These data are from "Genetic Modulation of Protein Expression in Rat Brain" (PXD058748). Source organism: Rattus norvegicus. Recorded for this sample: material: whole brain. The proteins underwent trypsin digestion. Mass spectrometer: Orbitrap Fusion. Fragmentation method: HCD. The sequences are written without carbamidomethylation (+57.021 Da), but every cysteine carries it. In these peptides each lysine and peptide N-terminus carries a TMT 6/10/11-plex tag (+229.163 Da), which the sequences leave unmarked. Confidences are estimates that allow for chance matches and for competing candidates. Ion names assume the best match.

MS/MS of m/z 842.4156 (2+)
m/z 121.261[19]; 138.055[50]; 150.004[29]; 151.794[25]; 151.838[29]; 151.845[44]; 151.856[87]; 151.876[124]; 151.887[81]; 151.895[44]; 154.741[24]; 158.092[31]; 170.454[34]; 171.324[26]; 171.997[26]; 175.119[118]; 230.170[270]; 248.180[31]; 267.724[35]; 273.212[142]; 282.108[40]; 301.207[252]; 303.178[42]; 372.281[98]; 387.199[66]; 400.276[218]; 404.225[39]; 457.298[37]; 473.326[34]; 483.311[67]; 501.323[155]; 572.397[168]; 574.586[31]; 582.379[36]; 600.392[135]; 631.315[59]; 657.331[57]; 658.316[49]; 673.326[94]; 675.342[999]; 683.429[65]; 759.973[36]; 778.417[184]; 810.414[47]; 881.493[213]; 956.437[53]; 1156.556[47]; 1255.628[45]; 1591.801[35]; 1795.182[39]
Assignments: y_1 +R (175.119), y_2 +Q (303.178), y_3 +T (404.225), y_6 +PSS (675.342), b_1 +A (301.207), b_2 +V (400.276), b_3 +T (501.323), b_4 +V (600.392), y_1-NH3 (158.092), y_3-NH3 (387.199), y_6-H2O (657.331), y_6-NH3 (658.316), b_3-H2O (483.311), b_4-H2O (582.379), b_5-CH4SO (683.429), a_1 (273.212), a_2 (372.281), a_3 (473.326), a_4 (572.397), prec-CH4SO++ (810.414), tag ion (230.170)
Best candidate: AVTVM[+15.9949]M[+15.9949]DPSSTQR (secure, 99%)
Mods: oxidation on M5 and oxidation on M6 | Calculated monoisotopic mass: 1682.8170 Da | Bonds covered: 8 of 12 | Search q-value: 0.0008 | Observed mass: 1682.817 Da